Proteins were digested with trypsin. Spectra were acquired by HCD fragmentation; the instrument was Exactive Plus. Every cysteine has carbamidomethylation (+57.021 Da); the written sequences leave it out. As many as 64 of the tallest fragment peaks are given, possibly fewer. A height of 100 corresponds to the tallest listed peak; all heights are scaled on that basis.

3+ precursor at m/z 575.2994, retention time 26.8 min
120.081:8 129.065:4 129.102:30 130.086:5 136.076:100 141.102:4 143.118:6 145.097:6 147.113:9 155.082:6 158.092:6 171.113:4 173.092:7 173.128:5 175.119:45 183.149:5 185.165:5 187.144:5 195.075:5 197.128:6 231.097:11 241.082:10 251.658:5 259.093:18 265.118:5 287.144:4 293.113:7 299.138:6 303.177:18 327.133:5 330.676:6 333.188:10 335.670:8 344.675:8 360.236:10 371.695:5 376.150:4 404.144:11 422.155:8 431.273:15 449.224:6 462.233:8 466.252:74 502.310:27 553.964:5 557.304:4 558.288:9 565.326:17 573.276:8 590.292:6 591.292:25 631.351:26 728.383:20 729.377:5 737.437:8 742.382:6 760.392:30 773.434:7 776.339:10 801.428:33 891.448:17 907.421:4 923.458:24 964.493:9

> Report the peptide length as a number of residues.
15 residues in total.

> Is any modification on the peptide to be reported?
Yes, oxidation on M4.

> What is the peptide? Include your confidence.
LRSM(+15.99)SPLYEEAAGKR
Estimated probability: 0.99
Other possibilities: nothing close

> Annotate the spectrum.
imm Y = 136.08, y(1) = 175.12, b(7) = 801.43, y(7) = 760.39, y(5) = 502.31, y(6) = 631.35, b(5) = 591.29, y(8) = 923.46, int EE = 259.09, y(4) = 431.27, int EE-CO = 231.10, int YEE-H2O = 404.14, y(3) = 360.24, int EE-H2O = 241.08, b(8) = 964.49, b(6)²⁺ = 344.68, int YEE = 422.16, b(6)-H2O²⁺ = 335.67, y(8)²⁺ = 462.23, b(5)-H2O = 573.28, int YE = 293.11, a(7) = 773.43, y(7)-H2O = 742.38, y(1)-NH3 = 158.09, p-CH4SO³⁺ = 553.96, int YE-CO = 265.12, y(7)-H2O²⁺ = 371.70, y(5)²⁺ = 251.66, int AG = 129.07, b(5)-H2O²⁺ = 287.14